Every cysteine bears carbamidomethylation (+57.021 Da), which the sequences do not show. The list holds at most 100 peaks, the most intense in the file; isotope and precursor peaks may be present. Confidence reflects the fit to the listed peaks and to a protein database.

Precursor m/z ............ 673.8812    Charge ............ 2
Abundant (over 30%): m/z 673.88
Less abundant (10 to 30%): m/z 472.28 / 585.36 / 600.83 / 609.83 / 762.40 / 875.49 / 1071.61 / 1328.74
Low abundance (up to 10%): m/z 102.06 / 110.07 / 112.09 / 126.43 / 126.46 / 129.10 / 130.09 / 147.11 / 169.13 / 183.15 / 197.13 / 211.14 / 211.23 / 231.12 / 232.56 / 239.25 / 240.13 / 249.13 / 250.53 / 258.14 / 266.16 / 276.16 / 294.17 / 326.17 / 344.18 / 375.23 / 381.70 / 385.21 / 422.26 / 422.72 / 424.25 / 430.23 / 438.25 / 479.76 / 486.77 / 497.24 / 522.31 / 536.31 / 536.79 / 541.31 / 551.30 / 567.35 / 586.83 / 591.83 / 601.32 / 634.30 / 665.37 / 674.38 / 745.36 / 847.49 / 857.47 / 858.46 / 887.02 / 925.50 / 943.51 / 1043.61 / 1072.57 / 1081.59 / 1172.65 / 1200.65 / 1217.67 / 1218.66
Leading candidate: KHRPQDLPVEK [very strong, 99%]
Elemental formula: C59H99N19O17
Monoisotopic mass: 1345.7466 Da
Error: +0.9 ppm
Cleavages seen: 8 of 10
Precursor neutral mass: 1345.748 Da
Order taken from the database: P4-D6
Fragment assignments: immonium E at 102.06, immonium H at 110.07, immonium R-17 at 112.09, y1-18 at 129.10, y1-17 at 130.09, y1 at 147.11, internal PV-28 at 169.13, internal LP-28 at 183.15, internal PV at 197.13, internal LP at 211.14, b2-17 at 249.13, y2-18 at 258.14, b2 at 266.16, y2 at 276.16, internal HR at 294.17, internal DLP at 326.17, y3 at 375.23, b6(2+) at 381.70, b3 at 422.26, b7(2+) at 438.25, y4 at 472.28, b8(2+) at 486.77, internal RPQD at 497.24, b9(2+) at 536.31, y9(2+) at 541.31, y5-18 at 567.35, y5 at 585.36, b10(2+) at 600.83, y10-17(2+) at 601.32, y10(2+) at 609.83, p-17(2+) at 665.37, p(2+) at 673.88, p(2+) 13C at 674.38, b6 at 762.40, a7 at 847.49, b7-18 at 857.47, b7-17 at 858.46, b7 at 875.49, y8 at 925.50, a9 at 1043.61, b9 at 1071.61, a10 at 1172.65, b10 at 1200.65, y10 at 1218.66

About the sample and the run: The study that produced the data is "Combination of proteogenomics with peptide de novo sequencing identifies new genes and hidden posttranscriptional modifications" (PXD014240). Species sampled: Sordaria macrospora. Conditions of this sample: strain: R19027 (wild type); genotype: wild type; genome: PRJNA391581; material: mycelium; time: 7 days; medium: BMM liquid medium; method: trypsin digestion, pH 8. Protease used: trypsin.